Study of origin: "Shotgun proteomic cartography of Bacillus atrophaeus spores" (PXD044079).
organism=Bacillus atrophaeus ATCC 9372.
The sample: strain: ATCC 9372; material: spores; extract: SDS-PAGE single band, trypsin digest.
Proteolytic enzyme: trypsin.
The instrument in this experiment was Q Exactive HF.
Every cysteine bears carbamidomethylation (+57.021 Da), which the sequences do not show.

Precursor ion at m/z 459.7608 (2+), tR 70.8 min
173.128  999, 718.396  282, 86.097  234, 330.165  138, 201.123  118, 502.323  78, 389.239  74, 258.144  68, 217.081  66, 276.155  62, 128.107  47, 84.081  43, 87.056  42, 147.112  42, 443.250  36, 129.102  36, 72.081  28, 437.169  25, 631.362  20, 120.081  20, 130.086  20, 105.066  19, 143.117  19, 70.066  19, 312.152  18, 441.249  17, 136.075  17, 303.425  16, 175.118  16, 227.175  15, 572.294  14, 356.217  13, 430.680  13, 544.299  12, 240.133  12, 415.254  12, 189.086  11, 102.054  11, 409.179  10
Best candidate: SISELLEK
Confidence in the match: 99%
Molecular formula: C40H71N9O15 | Theoretical neutral mass: 917.5070 Da | Precursor error: +0.1 ppm | Share of listed intensity explained: 87% | Cleavages seen: 6 of 7 | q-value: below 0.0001 | Source protein: Transcriptional regulator for sigma-G-dependent genes (BATR1942_18890, A0ABM5M3G8) | Residues: 97-104 | Precursor neutral mass: 917.507 Da | Residues the ladder does not order: S1-I2
Peak annotations: imm K-NH3 = 84.08, imm L/I = 86.10, imm E = 102.05, y1-H2O = 129.10, y1-NH3 = 130.09, y1 = 147.11, a2 = 173.13, internal-SE-CO = 189.09, b2 = 201.12, internal-SE = 217.08, internal-LL = 227.18, y2-H2O = 258.14, y2 = 276.16, internal-ISE-H2O = 312.15, internal-ISE = 330.17, internal-ELL = 356.22, y3 = 389.24, internal-ISEL = 443.25, y4 = 502.32, y5 = 631.36, y6 = 718.40